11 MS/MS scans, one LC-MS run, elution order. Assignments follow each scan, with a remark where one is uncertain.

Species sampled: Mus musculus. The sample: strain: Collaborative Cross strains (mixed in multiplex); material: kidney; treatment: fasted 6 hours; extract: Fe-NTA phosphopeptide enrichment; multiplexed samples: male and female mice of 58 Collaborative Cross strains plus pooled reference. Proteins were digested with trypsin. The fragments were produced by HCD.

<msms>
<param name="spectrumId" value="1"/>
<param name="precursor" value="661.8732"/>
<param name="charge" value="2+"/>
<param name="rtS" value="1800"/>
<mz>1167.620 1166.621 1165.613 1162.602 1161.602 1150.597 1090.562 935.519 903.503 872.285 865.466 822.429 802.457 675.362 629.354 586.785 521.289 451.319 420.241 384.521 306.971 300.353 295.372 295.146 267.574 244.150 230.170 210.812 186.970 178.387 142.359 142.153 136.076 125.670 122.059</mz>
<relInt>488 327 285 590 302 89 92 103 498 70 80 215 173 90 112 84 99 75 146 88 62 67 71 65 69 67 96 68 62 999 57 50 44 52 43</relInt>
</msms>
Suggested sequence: [TMTpro]-DTPGFIVNR
Chance of being right: 0.95
Lower-ranked matches: none close
Bond coverage: 5 of 8
Protein match: Hydroxyacyl-coenzyme A dehydrogenase, mitochondrial (Hadh, Q61425)
Order taken from the database: P3-G4, V7-R9
Explained peaks: 802.457 = y7+; 903.503 = y8+; 420.241 = b1+; 521.289 = b2+; 675.362 = b4+; 822.429 = b5+; 935.519 = b6+

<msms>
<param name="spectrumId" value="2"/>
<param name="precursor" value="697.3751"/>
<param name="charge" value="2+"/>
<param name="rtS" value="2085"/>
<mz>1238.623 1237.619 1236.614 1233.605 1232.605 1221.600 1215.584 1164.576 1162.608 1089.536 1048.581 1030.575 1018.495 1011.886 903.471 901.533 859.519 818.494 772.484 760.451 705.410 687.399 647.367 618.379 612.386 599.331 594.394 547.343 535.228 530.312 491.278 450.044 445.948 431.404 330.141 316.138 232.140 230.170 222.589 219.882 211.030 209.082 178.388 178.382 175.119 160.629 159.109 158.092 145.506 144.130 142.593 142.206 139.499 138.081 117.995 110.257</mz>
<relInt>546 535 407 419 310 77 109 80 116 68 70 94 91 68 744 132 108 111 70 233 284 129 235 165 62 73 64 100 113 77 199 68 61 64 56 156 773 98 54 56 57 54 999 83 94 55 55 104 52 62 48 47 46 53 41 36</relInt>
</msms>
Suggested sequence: [TMTpro]-ADGVLVGMDGR
Chance of being right: 0.95
Lower-ranked matches: none close
Bond coverage: 7 of 10
Protein match: PDZK1-interacting protein 1 (Pdzk1ip1, Q9CQH0)
Order taken from the database: G3-V4, G7-D9
Explained peaks: 175.119 = y1+; 232.140 = y2+; 535.228 = y5+; 903.471 = y9+; 1018.495 = y10+; 491.278 = b2+; 647.367 = b4+; 760.451 = b5+; 859.519 = b6+; 1162.608 = b9+; 158.092 = y1-NH3+; 330.141 = y3-NH3+

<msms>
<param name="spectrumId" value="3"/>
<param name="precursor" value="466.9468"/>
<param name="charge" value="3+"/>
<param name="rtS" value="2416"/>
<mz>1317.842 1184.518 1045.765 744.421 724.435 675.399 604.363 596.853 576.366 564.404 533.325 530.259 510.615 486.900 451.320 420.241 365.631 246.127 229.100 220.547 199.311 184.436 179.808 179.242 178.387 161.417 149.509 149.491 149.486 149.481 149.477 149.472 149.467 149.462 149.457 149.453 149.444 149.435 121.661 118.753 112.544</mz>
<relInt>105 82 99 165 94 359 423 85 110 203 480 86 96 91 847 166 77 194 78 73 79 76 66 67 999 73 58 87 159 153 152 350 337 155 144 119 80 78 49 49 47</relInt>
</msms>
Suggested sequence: [TMTpro]-DLAAC[Carbamidomethyl]IK[TMTpro]
Chance of being right: 0.95
Lower-ranked matches: none close
Bond coverage: 6 of 6
Protein match: Isocitrate dehydrogenase [NADP] cytoplasmic (Idh1, O88844)
Order taken from the database: none
Explained peaks: 451.320 = y1+; 564.404 = y2+; 724.435 = y3+; 420.241 = b1+; 533.325 = b2+; 604.363 = b3+; 675.399 = b4+; 576.366 = a3+

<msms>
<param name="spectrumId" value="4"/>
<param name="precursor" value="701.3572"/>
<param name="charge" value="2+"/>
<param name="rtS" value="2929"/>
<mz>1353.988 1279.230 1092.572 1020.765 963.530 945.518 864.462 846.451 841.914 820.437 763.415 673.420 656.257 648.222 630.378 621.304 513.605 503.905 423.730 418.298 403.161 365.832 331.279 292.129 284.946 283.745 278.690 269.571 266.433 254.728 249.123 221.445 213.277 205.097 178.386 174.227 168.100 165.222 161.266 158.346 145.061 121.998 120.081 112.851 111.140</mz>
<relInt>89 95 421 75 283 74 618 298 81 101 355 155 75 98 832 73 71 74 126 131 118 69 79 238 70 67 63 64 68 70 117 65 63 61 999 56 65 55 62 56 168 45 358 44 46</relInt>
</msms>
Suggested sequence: [TMTpro]-ITEDTVEFGS
Chance of being right: 0.90
Lower-ranked matches: none close
Bond coverage: 5 of 9
Protein match: ATP-binding cassette sub-family D member 3 (Abcd3, P55096)
Order taken from the database: T2-D4, F8-S10
Explained peaks: 418.298 = b1+; 763.415 = b4+; 864.462 = b5+; 963.530 = b6+; 1092.572 = b7+; 145.061 = y2-H2O+; 292.129 = y3-H2O+; 630.378 = b3-H2O+; 846.451 = b5-H2O+; 945.518 = b6-H2O+; 205.097 = int. FG; 120.081 = imm(F)

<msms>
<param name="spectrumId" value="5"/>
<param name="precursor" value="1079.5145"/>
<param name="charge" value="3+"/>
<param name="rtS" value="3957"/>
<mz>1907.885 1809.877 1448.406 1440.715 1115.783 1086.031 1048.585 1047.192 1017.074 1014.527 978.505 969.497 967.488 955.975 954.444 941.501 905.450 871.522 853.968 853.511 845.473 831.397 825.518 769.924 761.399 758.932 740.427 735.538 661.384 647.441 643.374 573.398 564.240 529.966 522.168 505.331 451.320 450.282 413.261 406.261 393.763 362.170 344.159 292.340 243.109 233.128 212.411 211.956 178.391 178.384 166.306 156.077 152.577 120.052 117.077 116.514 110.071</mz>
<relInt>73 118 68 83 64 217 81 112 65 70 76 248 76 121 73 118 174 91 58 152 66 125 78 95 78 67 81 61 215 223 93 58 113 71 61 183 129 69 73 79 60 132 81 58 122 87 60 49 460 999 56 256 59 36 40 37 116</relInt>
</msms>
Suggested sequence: unassigned

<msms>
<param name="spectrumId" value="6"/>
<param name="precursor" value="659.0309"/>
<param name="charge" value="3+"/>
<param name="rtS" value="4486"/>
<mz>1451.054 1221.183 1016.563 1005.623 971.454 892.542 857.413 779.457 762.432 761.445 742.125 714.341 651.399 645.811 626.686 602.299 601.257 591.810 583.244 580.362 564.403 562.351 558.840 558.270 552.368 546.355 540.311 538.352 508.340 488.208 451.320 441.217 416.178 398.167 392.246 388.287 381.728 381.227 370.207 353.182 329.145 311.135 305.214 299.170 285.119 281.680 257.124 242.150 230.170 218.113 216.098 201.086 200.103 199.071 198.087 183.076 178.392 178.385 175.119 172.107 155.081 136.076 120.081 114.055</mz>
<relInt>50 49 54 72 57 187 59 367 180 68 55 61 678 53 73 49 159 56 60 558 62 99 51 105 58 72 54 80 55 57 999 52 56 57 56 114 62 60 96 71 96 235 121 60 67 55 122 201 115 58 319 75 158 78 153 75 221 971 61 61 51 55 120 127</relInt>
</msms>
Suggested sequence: [Acetyl]-ASQSQGIQQLLQAEK[TMTpro]
Chance of being right: 0.99
Lower-ranked matches: none close
Bond coverage: 12 of 14
Protein match: V-type proton ATPase subunit G 1 (Atp6v1g1, Q9CR51)
Order taken from the database: Q5-G6
Explained peaks: 451.320 = y1+; 580.362 = y2+; 651.399 = y3+; 779.457 = y4+; 892.542 = y5+; 1005.623 = y6+; 114.055 = b1+; 201.086 = b2+; 329.145 = b3+; 416.178 = b4+; 601.257 = b6+; 714.341 = b7+; 562.351 = y2-H2O+; 281.680 = y2-H2O++; 761.445 = y4-H2O+; 762.432 = y4-NH3+; 381.227 = y4-H2O++; 183.076 = b2-H2O+; 311.135 = b3-H2O+; 398.167 = b4-H2O+; 583.244 = b6-H2O+; 172.107 = int. QA-CO; 198.087 = int. SQ-H2O; 200.103 = int. QA; 216.098 = int. SQ; 242.150 = int. IQ; 257.124 = int. QQ; 299.170 = int. QGI; 370.207 = int. IQQ; 305.214 = cleaved tag

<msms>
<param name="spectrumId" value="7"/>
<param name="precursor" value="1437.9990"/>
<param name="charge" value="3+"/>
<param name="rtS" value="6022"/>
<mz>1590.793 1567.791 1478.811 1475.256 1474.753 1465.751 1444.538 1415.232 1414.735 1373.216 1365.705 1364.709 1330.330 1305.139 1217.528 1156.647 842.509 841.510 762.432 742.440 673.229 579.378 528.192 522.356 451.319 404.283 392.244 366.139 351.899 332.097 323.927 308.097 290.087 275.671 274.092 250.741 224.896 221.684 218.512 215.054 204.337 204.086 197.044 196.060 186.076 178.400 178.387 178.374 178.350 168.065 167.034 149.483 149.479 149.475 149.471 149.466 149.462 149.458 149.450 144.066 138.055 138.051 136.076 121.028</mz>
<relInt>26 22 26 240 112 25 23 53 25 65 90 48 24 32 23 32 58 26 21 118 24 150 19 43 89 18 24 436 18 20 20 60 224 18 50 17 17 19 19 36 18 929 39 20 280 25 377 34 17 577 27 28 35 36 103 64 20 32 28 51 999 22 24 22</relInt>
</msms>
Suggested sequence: not identified

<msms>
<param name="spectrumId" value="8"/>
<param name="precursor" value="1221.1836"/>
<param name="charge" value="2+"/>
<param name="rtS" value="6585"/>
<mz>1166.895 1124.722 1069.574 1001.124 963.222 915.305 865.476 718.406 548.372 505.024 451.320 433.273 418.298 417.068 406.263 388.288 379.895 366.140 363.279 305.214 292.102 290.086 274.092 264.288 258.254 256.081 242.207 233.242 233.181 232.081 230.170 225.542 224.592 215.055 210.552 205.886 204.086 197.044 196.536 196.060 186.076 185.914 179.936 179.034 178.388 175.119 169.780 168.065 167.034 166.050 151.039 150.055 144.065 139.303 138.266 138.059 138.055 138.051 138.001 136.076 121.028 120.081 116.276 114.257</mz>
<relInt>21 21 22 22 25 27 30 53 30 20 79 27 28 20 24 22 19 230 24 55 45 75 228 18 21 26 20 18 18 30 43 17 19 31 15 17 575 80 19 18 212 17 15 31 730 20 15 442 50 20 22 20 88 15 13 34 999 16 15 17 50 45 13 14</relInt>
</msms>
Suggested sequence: unidentified

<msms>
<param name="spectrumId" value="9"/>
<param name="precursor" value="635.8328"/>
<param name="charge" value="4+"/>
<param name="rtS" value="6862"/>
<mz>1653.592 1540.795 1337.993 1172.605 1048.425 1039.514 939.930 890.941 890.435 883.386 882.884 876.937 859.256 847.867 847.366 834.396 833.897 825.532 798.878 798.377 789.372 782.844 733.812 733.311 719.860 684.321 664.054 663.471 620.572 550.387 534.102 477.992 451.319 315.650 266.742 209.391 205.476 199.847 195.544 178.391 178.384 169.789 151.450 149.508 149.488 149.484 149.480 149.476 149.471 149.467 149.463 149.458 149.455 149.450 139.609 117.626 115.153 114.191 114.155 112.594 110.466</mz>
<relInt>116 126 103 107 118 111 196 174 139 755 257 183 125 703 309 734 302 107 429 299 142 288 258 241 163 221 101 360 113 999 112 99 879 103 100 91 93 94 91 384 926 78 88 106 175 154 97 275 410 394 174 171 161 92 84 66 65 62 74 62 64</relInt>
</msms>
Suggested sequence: no peptide assigned

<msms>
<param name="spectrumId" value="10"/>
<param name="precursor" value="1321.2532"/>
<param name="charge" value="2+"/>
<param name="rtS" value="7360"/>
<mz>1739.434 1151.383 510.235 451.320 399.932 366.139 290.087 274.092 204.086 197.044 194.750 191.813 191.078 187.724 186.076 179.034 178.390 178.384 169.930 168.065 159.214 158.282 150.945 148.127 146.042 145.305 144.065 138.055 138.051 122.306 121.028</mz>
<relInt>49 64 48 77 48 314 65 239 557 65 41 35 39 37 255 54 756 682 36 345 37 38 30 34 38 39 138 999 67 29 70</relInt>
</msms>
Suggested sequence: none found

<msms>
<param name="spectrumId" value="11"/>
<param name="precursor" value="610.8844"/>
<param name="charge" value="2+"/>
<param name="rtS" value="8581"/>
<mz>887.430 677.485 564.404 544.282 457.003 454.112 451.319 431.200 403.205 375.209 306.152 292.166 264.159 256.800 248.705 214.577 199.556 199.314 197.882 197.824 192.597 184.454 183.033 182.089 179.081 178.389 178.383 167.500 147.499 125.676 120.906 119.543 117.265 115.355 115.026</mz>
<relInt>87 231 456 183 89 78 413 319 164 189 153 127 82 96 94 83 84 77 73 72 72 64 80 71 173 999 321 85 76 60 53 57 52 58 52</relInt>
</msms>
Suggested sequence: [Acetyl]-MTVLGILK[TMTpro]
Chance of being right: 0.75
Lower-ranked matches: something unlisted (prob. 0.25)
Explained peaks: 451.319 = y1+; 564.404 = y2+; 677.485 = y3+; 544.282 = b5+